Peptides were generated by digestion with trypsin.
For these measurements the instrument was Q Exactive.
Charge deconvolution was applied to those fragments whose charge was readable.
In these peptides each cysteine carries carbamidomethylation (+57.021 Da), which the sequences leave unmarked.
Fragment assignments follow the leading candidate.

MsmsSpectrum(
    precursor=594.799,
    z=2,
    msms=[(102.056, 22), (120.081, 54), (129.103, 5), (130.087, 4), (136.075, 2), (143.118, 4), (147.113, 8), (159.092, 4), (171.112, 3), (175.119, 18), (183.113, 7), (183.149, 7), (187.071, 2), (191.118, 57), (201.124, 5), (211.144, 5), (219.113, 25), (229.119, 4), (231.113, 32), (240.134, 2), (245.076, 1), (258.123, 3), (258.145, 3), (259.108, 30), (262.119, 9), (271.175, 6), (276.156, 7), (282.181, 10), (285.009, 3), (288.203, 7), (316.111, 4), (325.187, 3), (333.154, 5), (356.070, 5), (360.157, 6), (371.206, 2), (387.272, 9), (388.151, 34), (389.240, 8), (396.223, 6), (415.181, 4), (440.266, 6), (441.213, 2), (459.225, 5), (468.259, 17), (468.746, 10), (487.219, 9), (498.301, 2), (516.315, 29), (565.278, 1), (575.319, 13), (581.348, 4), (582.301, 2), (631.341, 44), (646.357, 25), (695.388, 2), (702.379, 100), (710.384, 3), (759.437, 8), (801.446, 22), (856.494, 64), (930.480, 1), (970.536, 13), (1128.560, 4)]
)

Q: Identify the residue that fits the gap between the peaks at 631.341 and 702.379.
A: The distance between the peaks is 71.038, which fits the residue mass of alanine (A), 71.037.

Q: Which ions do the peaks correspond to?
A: y1 +R (175.119); y2 +L (288.203); y3 +V (387.272); y4 +E (516.315); y5 +D (631.341); y6 +A (702.379); y7 +V (801.446); b2 +[Gln->pyro-Glu]-QF (259.108); b3 +E (388.151); b4 +V (487.219); y2-NH3 (271.175); y4-H2O (498.301); a2 (231.113); a3 (360.157); a4 (459.225); internal-VA-CO (143.118); internal-VA (171.112); internal-AD (187.071); internal-EV-CO (201.124); internal-EV (229.119); internal-DE (245.076); internal-ADE (316.111); internal-EVAD (415.181); imm E (102.056); imm F (120.081)

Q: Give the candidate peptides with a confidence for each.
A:
1. [Gln->pyro-Glu]-QFEVADEVLR [99%]

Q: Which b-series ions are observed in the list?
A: b2, b3 and b4.

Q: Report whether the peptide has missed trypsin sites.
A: The peptide contains none.